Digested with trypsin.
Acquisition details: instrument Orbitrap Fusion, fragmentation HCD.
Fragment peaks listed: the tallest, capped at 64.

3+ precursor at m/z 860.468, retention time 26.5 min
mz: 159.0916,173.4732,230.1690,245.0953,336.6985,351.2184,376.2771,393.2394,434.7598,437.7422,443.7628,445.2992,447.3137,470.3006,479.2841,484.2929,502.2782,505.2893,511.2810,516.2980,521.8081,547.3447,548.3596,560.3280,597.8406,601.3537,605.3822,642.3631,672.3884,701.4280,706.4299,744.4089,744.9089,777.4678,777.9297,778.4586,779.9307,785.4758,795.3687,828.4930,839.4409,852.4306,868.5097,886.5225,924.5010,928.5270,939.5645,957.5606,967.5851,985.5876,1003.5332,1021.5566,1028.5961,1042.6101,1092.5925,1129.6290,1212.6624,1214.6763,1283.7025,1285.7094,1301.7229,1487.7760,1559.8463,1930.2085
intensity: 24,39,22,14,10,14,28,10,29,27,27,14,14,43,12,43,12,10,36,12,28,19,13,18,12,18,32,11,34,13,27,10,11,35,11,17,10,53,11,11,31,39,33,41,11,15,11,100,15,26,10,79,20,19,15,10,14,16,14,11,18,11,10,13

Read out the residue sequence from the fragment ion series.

Precursor m/z = 860.468, charge = 3+, neutral mass = 2578.382 Da.

Beginning at water plus a proton (19.018), read the y ions from the C-terminus:
y1 376.2771: +357.2593 = K(+229.16)
y2 447.3137: +71.0366 = A
y3 548.3596: +101.0459 = T
y4 605.3822: +57.0226 = G
y5 706.4299: +101.0477 = T
y6 777.4678: +71.0379 = A
y7 924.5010: +147.0332 = M(+15.99)
y8 1021.5566: +97.0556 = P
y9 1092.5925: +71.0359 = A
Remaining mass between the last y ion and MH+: 1486.80 = a gap of unknown composition

b-ion ladder, read starting at the N-terminus, from a single proton (1.007):
b 601.3537: +600.3464 = a gap of unknown composition
b 672.3884: +71.0347 = A
b 785.4758: +113.0874 = L/I
b 886.5225: +101.0467 = T
b 985.5876: +99.0651 = V
b 1042.6101: +57.0225 = G
b 1301.7229: +259.1128 = perhaps C(+57.02) + V, or M + Q (order unknown)

The complement of y 1092.5925 lies 186.08 from b 1301.7229: W

Combined: [600.3464 Da]ALTVG[259.1128 Da]WAPM[Oxidation]ATGTAK[TMT6plex]. These steps give only the mass of each gap. L = Leu or Ile.

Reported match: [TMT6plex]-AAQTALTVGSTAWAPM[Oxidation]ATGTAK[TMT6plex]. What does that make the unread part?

600.3464 Da is [TMT6plex]-AAQT, whose residues add up to 600.343.
259.1128 Da is STA, whose residues add up to 259.117.
Total: 2578.383 Da calculated, 2578.382 Da from the precursor.

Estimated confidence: 99%
Fragment annotation: 957.56 -> y8-CH4SO | 1021.56 -> y8 | 785.48 -> b6 | 886.52 -> b7 | 511.28 -> y8²⁺ | 777.47 -> y6 | 672.39 -> b5 | 868.51 -> b7-H2O | 605.38 -> y4 | 376.28 -> y1 | 706.43 -> y5 | 985.59 -> b8 | 159.09 -> immonium W | 230.17 -> cleaved tag | 1028.60 -> y9-CH4SO | 1042.61 -> b9 | 1301.72 -> b12 | 601.35 -> b4 | 1214.68 -> y10-CH4SO | 1092.59 -> y9 | 967.59 -> b8-H2O | 447.31 -> y2 | 245.10 -> internal-PM[Oxidation] | 548.36 -> y3 | 479.28 -> y8-CH4SO²⁺ | 502.28 -> y8-H2O²⁺ | 924.50 -> y7 | 1285.71 -> y11-CH4SO